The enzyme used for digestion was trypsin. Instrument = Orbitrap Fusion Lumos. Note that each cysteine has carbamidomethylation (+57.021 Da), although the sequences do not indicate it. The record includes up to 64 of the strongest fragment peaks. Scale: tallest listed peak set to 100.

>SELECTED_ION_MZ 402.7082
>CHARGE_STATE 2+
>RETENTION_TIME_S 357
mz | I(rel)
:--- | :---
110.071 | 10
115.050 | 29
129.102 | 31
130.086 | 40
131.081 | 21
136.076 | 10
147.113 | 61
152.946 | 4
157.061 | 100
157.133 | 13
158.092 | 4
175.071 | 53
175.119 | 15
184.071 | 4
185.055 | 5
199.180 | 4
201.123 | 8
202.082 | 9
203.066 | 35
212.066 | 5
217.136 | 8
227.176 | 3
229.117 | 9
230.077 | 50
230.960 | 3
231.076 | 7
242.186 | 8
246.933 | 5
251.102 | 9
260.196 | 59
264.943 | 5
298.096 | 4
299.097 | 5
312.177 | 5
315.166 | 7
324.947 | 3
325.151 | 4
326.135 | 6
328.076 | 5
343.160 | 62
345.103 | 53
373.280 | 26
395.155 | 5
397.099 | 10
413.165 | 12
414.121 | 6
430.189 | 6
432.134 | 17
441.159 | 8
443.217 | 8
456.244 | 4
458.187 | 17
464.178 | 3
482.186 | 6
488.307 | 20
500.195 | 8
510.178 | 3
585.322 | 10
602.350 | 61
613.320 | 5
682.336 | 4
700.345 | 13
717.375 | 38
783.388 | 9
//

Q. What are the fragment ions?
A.
- 129.102: y1-18
- 130.086: y1-17
- 147.113: y1
- 175.071: a2
- 185.055: b2-18
- 199.180: int(LL-28)
- 201.123: int(DL-28)
- 202.082: int(DN-28)
- 203.066: b2
- 227.176: int(LL)
- 229.117: int(DL)
- 230.077: int(DN)
- 242.186: y2-18
- 260.196: y2
- 299.097: b3-18
- 343.160: int(NDL)
- 345.103: int(DND)
- 373.280: y3
- 414.121: b4-18
- 432.134: b4
- 456.244: int(NDLL)
- 458.187: int(DNDL)
- 488.307: y4
- 585.322: y5-17
- 602.350: y5
- 700.345: y6-17
- 717.375: y6

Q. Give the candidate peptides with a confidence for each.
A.
* SDNDLLK [0.99]

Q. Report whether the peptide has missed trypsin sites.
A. It has none.

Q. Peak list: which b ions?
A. b2 and b4.

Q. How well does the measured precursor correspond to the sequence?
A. Calc. m/z 402.7085, error -0.8 ppm.